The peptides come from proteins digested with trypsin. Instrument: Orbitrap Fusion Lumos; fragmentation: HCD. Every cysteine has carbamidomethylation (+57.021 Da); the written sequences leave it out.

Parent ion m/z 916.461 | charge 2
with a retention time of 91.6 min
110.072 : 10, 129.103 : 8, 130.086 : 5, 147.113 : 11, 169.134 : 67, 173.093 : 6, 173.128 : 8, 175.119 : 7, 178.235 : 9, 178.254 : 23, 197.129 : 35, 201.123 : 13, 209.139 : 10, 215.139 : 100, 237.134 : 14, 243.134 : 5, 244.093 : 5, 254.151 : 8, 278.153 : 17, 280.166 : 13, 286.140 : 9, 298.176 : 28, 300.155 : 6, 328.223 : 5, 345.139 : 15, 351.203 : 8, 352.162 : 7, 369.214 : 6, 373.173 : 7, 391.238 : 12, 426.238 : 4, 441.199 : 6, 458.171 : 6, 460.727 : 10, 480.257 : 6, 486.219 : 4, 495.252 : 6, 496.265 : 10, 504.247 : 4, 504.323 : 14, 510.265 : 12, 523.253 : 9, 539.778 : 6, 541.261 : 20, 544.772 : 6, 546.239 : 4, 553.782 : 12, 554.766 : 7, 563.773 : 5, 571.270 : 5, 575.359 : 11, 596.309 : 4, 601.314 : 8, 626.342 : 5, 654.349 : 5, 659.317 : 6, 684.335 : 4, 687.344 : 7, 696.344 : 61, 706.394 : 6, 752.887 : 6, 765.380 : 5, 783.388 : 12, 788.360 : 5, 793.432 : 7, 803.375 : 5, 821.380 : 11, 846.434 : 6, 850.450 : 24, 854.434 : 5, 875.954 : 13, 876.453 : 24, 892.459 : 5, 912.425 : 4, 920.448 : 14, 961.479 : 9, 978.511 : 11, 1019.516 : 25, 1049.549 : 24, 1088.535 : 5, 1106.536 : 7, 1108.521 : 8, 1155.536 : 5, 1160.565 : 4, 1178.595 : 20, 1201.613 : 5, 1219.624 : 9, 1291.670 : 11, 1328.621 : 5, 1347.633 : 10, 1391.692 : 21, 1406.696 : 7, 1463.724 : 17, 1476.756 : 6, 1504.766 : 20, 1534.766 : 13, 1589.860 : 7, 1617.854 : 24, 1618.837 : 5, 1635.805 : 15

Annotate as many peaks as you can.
[(147.113, "y1"), (278.153, "y2"), (391.238, "y3"), (504.323, "y4"), (575.359, "y5"), (706.394, "y6"), (793.432, "y7"), (850.450, "y8"), (978.511, "y9"), (1049.549, "y10"), (1178.595, "y11"), (1291.670, "y12"), (1406.696, "y13"), (1463.724, "y14"), (1534.766, "y15"), (1635.805, "y16"), (197.129, "b2"), (298.176, "b3"), (369.214, "b4"), (426.238, "b5"), (541.261, "b6"), (654.349, "b7"), (783.388, "b8"), (854.434, "b9"), (1328.621, "b14"), (129.103, "y1-H2O"), (130.086, "y1-NH3"), (961.479, "y9-NH3"), (1160.565, "y11-H2O"), (280.166, "b3-H2O"), (351.203, "b4-H2O"), (523.253, "b6-H2O"), (765.380, "b8-H2O"), (1108.521, "b12-H2O"), (169.134, "a2"), (244.093, "internal-AGD"), (286.140, "internal-GDL"), (345.139, "internal-TAGD")]

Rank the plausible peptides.
PVTAGDLEAQGSMALLMK (prob. 90%)